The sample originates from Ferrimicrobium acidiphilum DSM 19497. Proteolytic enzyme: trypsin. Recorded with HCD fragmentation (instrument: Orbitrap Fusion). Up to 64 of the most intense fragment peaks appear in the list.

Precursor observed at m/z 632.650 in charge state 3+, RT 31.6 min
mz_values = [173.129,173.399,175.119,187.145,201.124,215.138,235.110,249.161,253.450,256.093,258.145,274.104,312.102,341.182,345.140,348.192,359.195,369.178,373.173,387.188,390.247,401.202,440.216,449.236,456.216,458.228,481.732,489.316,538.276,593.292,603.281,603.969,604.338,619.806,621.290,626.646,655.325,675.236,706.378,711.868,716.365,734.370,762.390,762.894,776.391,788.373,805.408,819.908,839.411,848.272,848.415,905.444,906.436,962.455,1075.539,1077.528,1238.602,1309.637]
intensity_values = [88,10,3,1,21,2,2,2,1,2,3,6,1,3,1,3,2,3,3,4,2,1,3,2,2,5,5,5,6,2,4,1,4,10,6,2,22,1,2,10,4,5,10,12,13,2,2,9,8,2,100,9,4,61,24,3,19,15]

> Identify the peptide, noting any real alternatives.
SLGDTIAYIGEGDDVSKR (very high, 99%)

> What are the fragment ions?
a2	173.129
y1	175.119
int(TI-CO)	187.145
b2	201.124
int(TI)	215.138
int(AY)	235.110
int(GDT-H2O)	256.093
b3	258.145
int(GDT)	274.104
int(IAY)	348.192
b4	373.173
int(LGDT)	387.188
y3	390.247
int(DTIA)	401.202
y9++	481.732
y4	489.316
y10++	538.276
y5	604.338
y11++	619.806
precursor-H2O+++	626.646
y12++	655.325
y13++	711.868
y14++	762.390
y14++ isotope	762.894
y7	776.391
y15++	819.908
y16-H2O++	839.411
y16++	848.415
y9	962.455
y10	1075.539
y11	1238.602
y12	1309.637

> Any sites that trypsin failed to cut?
1 found, after K17.

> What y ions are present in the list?
y1, y3, y4, y5, y7, y9, y10, y11, y12, y13, y14, y15 and y16.

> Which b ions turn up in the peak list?
b2, b3 and b4.